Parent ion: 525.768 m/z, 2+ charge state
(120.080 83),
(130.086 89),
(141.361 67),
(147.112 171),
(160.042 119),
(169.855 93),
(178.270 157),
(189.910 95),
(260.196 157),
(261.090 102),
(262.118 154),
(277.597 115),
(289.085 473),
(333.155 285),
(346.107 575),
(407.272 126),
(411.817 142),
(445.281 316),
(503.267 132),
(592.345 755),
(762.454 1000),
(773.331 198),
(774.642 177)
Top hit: (fo)-MEGLFNAIK
P(correct): 90%
Next best: none
Modifications: formylation on the N-terminus
Calculated monoisotopic mass: 1049.5216 Da
Share of listed intensity explained: 80%
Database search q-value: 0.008
Ion assignments:
147.112 → y1
260.196 → y2
445.281 → y4
592.345 → y5
762.454 → y7
160.042 → b1
289.085 → b2
346.107 → b3
130.086 → y1-NH3
773.331 → b7-H2O
261.090 → a2
262.118 → int FN
333.155 → int FNA
120.080 → immonium F

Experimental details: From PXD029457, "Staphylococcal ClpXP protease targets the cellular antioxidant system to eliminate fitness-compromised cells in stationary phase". The sample derives from Staphylococcus aureus. The digest was prepared with trypsin. Acquisition instrument: Orbitrap Fusion Lumos.